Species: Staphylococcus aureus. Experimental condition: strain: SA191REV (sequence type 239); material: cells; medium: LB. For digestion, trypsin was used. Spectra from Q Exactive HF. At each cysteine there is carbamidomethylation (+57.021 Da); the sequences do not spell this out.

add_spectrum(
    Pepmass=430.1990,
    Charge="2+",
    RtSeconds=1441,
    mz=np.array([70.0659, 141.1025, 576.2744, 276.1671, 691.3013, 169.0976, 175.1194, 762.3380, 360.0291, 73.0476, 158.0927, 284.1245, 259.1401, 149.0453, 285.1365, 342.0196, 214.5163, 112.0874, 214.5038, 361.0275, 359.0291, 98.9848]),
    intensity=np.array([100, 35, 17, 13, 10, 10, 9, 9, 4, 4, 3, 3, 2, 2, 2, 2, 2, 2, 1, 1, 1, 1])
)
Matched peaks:
175.1194 → y_1
276.1671 → y_2
576.2744 → y_5
691.3013 → y_6
762.3380 → y_7
169.0976 → b_2
284.1245 → b_3
158.0927 → y_1-NH3
259.1401 → y_2-NH3
141.1025 → a_2
70.0659 → imm P
112.0874 → imm R-NH3
Proposed sequence: PADGNETR (confidence 99%)
Elemental formula: C33H54N12O15
Error: +0.3 ppm
Explained intensity: 91%
Bonds covered: 5 of 7
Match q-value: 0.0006
Source protein: Transketolase (tkt, P66962)
Residues: 492-499
Taxon: Staphylococcus aureus
Neutral mass: 858.383 Da
Order not shown by the fragments: G4-E6